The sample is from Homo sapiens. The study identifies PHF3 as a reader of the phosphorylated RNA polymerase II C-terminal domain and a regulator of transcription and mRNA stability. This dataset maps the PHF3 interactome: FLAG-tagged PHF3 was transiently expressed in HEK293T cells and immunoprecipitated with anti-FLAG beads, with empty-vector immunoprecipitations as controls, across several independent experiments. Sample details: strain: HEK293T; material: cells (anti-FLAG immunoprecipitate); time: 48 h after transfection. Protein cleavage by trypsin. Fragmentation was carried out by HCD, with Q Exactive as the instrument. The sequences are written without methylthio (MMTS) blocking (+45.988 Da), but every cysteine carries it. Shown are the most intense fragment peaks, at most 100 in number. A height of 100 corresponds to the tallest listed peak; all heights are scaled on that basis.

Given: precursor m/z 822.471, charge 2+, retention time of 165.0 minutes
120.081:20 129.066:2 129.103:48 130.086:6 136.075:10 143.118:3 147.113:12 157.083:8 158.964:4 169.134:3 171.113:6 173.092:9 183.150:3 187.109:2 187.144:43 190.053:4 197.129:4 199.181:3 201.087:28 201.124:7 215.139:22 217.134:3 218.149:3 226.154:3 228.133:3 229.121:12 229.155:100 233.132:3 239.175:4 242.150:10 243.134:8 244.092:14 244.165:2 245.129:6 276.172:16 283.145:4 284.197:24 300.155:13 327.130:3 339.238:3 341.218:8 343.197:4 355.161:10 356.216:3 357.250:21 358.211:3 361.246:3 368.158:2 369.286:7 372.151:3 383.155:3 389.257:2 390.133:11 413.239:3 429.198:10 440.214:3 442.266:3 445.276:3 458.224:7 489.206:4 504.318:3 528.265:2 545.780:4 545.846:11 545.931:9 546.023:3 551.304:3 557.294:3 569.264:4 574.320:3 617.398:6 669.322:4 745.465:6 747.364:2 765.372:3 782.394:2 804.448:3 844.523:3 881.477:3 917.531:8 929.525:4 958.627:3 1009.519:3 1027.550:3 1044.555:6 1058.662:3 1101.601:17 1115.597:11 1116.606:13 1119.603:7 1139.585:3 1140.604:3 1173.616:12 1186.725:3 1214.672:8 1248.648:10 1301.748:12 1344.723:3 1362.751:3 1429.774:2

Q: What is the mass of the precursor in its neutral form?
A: Mass (neutral) 1642.927 Da, computed as (m/z − 1.00728) × 2.

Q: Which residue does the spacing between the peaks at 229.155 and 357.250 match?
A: The residue mass of lysine (K) is 128.095, which matches the gap of 128.095.

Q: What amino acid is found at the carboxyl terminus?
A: Leucine or isoleucine, written L/I.

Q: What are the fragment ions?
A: y2 +PL at 229.155, y3 +K at 357.250, y4 +F at 504.318, y5 +I at 617.398, y6 +Q at 745.465, y7 +V at 844.523, y9 +TL at 1058.662, y10 +Q at 1186.725, y11 +D at 1301.748, b2 +TL at 215.139, b3 +Q at 343.197, b4 +D at 458.224, b9 at 1027.550, y3-18 at 339.238, b2-18 at 197.129, b4-18 at 440.214, b6-18 at 669.322, b8-18 at 881.477, a2 at 187.144, int(LVQ) at 341.218, int(QDQ) at 372.151, int(IFK) at 389.257, int(QTLV) at 442.266, immonium F at 120.081

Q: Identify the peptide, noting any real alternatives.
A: TLQDQTLVQIFKPL, high, 99%